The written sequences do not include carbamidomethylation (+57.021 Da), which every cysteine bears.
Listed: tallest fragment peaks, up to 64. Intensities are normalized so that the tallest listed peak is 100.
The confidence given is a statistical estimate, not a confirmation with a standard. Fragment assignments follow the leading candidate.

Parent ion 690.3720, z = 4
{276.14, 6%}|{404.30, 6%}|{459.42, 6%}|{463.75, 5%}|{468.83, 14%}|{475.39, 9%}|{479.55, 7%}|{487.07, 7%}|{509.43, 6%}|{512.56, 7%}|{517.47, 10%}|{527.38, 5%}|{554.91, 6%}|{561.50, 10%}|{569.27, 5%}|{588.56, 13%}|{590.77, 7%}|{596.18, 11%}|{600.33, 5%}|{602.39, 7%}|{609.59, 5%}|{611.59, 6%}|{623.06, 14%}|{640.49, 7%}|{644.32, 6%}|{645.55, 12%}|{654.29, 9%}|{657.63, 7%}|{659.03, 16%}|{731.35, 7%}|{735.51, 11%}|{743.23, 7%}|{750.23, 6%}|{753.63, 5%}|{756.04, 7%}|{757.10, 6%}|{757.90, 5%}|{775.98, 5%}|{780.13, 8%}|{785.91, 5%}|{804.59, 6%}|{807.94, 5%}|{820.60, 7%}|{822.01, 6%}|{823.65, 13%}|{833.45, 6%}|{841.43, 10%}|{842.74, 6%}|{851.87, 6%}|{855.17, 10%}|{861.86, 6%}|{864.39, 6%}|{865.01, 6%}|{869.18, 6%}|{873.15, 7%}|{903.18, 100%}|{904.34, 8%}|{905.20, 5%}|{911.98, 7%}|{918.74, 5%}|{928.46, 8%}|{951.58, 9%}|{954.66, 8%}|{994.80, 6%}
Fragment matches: 404.30 = y3 +QEK; 475.39 = y4 +A; 588.56 = y5 +L; 735.51 = y6 +F; 951.58 = y8 +SE; 903.18 = y15++; 527.38 = b6; 640.49 = b7 +I; 841.43 = b10 +GGS; 954.66 = b11 +I; 509.43 = b6-H2O; 823.65 = b10-H2O
Match: LLSGVGIGGSIPIVFSYFSEFLAQEK
Est. probability: 0.90
PTMs: none | Elemental formula: C131H200N28O37 | Explained intensity: 34% | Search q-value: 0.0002 | Measured neutral mass: 2757.459 Da | Residues the ladder does not order: L1-G6, G8-S10, P12-F18, S19-E20, Q24-K26

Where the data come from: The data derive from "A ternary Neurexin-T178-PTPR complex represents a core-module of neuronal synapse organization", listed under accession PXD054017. Organisms in this study: Mus musculus and Rattus norvegicus. Experimental condition: material: brain membrane fraction; treatment: affinity purification with anti-NRX1-3; method: Orbitrap Elite, CID top10. Enzymatic digestion was performed using trypsin. MS2 resolution: low (0.5 m/z tolerance).